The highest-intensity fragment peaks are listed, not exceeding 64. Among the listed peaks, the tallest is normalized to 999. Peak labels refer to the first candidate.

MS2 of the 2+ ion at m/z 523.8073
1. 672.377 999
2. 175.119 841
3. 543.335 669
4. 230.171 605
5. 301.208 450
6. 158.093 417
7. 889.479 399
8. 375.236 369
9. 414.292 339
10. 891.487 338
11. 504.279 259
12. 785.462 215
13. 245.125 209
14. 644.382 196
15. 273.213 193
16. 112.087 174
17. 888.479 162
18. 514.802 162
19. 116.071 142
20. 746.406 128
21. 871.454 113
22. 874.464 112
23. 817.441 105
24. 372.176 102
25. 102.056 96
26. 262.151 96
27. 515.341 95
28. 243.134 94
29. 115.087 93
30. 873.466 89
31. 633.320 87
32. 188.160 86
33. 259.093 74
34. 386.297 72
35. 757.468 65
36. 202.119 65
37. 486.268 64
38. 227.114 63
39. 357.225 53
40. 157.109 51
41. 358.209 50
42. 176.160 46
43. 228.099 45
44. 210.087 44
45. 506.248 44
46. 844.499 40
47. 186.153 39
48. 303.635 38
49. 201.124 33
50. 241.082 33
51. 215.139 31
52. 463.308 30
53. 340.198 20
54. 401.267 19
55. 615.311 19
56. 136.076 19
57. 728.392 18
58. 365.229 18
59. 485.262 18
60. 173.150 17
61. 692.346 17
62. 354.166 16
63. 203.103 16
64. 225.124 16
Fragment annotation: 102.056 -> imm(E), 112.087 -> imm(R-NH3), 157.109 -> y1-H2O, 158.093 -> y1-NH3, 175.119 -> y1, 201.124 -> int IS, 215.139 -> int LE-CO, 225.124 -> int LE-H2O, 230.171 -> tag ion, 241.082 -> int EE-H2O, 243.134 -> int LE, 245.125 -> y2-NH3, 259.093 -> int EE, 262.151 -> y2, 273.213 -> a1, 301.208 -> b1, 354.166 -> int LEE-H2O, 357.225 -> y3-H2O, 358.209 -> y3-NH3, 372.176 -> int LEE, 375.236 -> y3, 386.297 -> a2, 414.292 -> b2, 485.262 -> int LEEI, 486.268 -> y4-H2O, 504.279 -> y4, 514.802 -> precursor-H2O++, 515.341 -> a3, 543.335 -> b3, 615.311 -> y5-H2O, 633.320 -> y5, 644.382 -> a4, 672.377 -> b4, 728.392 -> y6-H2O, 746.406 -> y6, 757.468 -> a5, 785.462 -> b5
Match: (+229.16)-ALEEISR [0.85] or (+229.16)-ALEELSR [0.15]
Mass alone cannot separate the I and L versions.
Calculated mass: 1045.5971 Da | Mass error: +2.8 ppm | Share of listed intensity explained: 77% | Measured neutral mass: 1045.600 Da | Order not shown by the fragments: none

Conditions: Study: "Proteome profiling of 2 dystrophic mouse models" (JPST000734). The sample derives from Mus musculus. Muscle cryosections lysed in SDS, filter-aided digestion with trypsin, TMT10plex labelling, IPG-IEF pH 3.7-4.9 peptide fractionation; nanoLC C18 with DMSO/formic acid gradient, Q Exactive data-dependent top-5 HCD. Conditions of this sample: strain: C57BL/6 background; material: tibialis anterior muscle; health: mixed: healthy and Duchenne muscular dystrophy models; time: 16 weeks of age; multiplexed genotypes: wild type, mdx, mdx52 (3 mice each); fraction: IEF fraction 46. Protease: trypsin. Measured on Q Exactive (HCD).